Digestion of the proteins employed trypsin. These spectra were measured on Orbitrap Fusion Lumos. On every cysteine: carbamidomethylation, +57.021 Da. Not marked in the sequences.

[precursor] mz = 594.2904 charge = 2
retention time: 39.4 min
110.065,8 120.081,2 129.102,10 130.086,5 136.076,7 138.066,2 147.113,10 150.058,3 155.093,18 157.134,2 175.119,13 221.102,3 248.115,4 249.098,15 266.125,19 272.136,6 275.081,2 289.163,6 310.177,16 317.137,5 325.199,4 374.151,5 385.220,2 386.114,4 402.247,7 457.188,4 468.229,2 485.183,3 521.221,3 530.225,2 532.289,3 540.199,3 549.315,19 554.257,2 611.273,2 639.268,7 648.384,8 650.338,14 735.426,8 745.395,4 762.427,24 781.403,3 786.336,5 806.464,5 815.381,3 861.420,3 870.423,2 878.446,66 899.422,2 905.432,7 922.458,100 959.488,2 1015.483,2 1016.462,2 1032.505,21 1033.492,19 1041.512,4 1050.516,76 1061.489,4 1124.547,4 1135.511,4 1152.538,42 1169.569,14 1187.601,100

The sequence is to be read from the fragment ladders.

Charge 2+ and m/z 594.2904 put the neutral mass of the precursor at 1186.566 Da.

y series, read from the C-terminus, starting from water plus a proton (19.018):
y1 175.119: +156.101 = R
y2 289.163: +114.044 = N
y3 402.247: +113.084 = L/I
y4 549.315: +147.068 = F
y5 648.384: +99.069 = V
y6 762.427: +114.043 = N
y7 922.458: +160.031 = C(+57.02)
y8 1050.516: +128.058 = Q
Last y -> MH+ (whole peptide): 137.06 = H

For the b series, read from the N-terminus and start from a proton (1.007):
b2 266.125: +265.118 = maybe H + Q; order not shown
b4 540.199: +274.074 = maybe C(+57.02) + N; order not shown
b5 639.268: +99.069 = V
b6 786.336: +147.068 = F
b7 899.422: +113.086 = L/I
The gap from the last b ion to the whole peptide (MH+, less water) is 270.14, which corresponds to maybe N + R; order not shown

The peptide in the match is HQCNVFINR, at 1186.567 Da by calculation. The mass differences alone cannot distinguish L from I.

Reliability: very strong
Assigned peaks: 120.081 -> Imm-F, 175.119 -> y1, 248.115 -> b2-H2O, 249.098 -> b2-NH3, 266.125 -> b2, 272.136 -> y2-NH3, 275.081 -> int. CN, 289.163 -> y2, 374.151 -> int. CNV, 385.220 -> y3-NH3, 402.247 -> y3, 521.221 -> int. CNVF, 532.289 -> y4-NH3, 540.199 -> b4, 549.315 -> y4, 611.273 -> a5, 639.268 -> b5, 648.384 -> y5, 745.395 -> y6-NH3, 762.427 -> y6, 786.336 -> b6, 899.422 -> b7, 905.432 -> y7-NH3, 922.458 -> y7, 1033.492 -> y8-NH3, 1050.516 -> y8